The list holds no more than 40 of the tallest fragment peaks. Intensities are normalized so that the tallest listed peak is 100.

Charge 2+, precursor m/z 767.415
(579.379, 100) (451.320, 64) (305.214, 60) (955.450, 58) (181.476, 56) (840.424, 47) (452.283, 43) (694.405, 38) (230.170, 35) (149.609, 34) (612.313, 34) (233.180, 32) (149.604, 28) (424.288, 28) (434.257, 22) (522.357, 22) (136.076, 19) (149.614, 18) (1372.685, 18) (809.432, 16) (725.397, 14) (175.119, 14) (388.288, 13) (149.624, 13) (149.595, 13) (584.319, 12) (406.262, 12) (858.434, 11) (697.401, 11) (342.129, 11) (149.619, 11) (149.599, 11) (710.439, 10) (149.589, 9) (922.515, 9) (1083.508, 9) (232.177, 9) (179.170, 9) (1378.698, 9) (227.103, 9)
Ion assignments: 305.214 (intact tag), 424.288 (a1+), 451.320 (y1+), 452.283 (b1+), 522.357 (y2+), 579.379 (y3+), 584.319 (a2+), 612.313 (b2+), 694.405 (y4+), 697.401 (a3+), 725.397 (b3+), 809.432 (y5+), 840.424 (b4+), 922.515 (y6+), 955.450 (b5+), 1083.508 (b7+)
Possible peptides:
- [+304.2071]-FC[+57.0215]LDN[+0.9840]GAK[+304.2071], probability 99%
Modifications: a TMTpro tag on the N-terminus, carbamidomethylation on C2, deamidation on N5 and a TMTpro tag on K8
Bonds covered: 7 of 7
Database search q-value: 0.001
Observed mass: 1532.815 Da
Order not fixed by the main ion series: none

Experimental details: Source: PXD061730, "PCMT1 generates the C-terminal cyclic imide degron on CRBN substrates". The study covers Homo sapiens and Mus musculus. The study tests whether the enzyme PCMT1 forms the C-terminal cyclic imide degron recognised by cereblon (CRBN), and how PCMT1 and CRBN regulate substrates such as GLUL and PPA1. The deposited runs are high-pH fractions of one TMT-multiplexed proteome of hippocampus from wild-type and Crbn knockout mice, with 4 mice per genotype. Recorded for this sample: run type: fraction series; material: hippocampus; tmt channels: wild type and Crbn knockout mice (4 each); fraction: 7. The proteins were cleaved with trypsin. Fragment spectra were generated by HCD and measured on Orbitrap Eclipse.